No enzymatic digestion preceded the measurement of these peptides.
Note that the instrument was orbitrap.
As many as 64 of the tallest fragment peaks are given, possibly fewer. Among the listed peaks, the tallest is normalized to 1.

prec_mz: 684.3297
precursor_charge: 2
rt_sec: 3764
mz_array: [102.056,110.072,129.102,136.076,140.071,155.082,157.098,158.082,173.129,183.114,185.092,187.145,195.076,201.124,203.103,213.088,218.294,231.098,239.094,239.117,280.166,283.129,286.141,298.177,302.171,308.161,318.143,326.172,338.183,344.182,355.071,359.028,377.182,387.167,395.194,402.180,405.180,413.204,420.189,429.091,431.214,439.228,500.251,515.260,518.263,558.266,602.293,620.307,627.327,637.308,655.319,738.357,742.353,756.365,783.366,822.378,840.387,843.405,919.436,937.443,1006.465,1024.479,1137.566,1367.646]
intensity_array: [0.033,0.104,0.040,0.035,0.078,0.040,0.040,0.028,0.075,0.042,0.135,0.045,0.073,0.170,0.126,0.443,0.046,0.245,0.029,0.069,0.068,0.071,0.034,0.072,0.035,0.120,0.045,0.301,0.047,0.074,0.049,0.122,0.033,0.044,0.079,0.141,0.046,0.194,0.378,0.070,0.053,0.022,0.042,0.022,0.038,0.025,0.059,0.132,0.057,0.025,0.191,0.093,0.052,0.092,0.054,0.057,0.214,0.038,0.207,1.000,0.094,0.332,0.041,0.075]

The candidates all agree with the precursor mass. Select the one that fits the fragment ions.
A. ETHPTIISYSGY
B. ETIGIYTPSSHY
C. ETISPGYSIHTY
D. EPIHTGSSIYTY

The answer is C, ETISPGYSIHTY. b and y ions matched in the spectrum: 2 for A, 4 for B, 11 for C and 1 for D.

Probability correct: 0.99
Peak assignments: 102.06 = a1+ | 110.07 = imm(H) | 136.08 = imm(Y) | 155.08 = internal PG | 157.10 = internal SP-CO | 173.13 = internal IS-CO | 183.11 = internal IS-H2O | 185.09 = internal SP | 201.12 = internal IS | 203.10 = a2+ | 213.09 = b2-H2O+ | 231.10 = b2+ | 280.17 = internal ISP-H2O | 283.13 = y2+ | 298.18 = internal ISP | 302.17 = internal TIS | 318.14 = internal PGY | 326.17 = b3-H2O+ | 338.18 = internal SIH | 344.18 = b3+ | 402.18 = y3-H2O+ | 405.18 = internal SPGY | 413.20 = b4-H2O+ | 420.19 = y3+ | 431.21 = b4+ | 439.23 = internal SIHT | 515.26 = y4-H2O+ | 518.26 = internal PGYSI | 602.29 = y5-H2O+ | 620.31 = y5+ | 655.32 = internal PGYSIH | 783.37 = y6+ | 822.38 = y7-H2O+ | 840.39 = y7+ | 919.44 = y8-H2O+ | 937.44 = y8+ | 1006.47 = y9-H2O+ | 1024.48 = y9+ | 1137.57 = y10+ | 1367.65 = parent+